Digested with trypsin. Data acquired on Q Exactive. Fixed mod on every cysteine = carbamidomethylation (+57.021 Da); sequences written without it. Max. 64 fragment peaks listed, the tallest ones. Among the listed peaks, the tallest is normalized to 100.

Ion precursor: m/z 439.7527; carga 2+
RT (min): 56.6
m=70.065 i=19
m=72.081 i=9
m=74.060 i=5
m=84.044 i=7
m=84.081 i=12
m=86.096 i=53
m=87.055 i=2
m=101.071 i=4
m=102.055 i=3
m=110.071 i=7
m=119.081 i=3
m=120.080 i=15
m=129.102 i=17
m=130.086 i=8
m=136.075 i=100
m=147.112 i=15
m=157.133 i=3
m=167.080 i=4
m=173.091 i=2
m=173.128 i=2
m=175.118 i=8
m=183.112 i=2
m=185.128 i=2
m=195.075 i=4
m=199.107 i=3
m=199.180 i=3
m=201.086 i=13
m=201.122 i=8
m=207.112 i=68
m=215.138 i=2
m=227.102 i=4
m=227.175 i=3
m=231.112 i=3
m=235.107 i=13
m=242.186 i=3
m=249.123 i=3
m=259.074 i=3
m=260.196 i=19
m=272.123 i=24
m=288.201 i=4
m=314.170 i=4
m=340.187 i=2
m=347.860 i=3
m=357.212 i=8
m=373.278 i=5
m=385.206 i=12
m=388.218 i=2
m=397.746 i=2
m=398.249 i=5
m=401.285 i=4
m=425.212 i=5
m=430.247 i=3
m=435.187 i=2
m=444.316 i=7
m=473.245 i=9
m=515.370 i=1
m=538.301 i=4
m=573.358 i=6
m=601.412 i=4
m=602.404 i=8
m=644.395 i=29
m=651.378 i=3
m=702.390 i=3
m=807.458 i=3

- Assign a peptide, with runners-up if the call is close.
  {"AYAEAILK": 0.99}

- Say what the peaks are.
  147.112 = y1, 260.196 = y2, 373.278 = y3, 444.316 = y4, 573.358 = y5, 644.395 = y6, 807.458 = y7, 235.107 = b2, 435.187 = b4, 129.102 = y1-18, 130.086 = y1-17, 242.186 = y2-18, 207.112 = a2, 157.133 = int(AI-28), 173.091 = int(AE-28), 185.128 = int(AI), 199.180 = int(IL-28), 201.086 = int(AE), 227.175 = int(IL), 272.123 = int(AEA), 314.170 = int(EAI), 385.206 = int(AEAI), 84.044 = immonium E-18, 84.081 = immonium K-17, 86.096 = immonium L/I, 102.055 = immonium E, 136.075 = immonium Y

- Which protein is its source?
  15-hydroxyprostaglandin dehydrogenase [NAD(+)] (MEDL_37075, A0A8S3SW44), residues 20 to 27.

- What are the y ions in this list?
  y1, y2, y3, y4, y5, y6 and y7.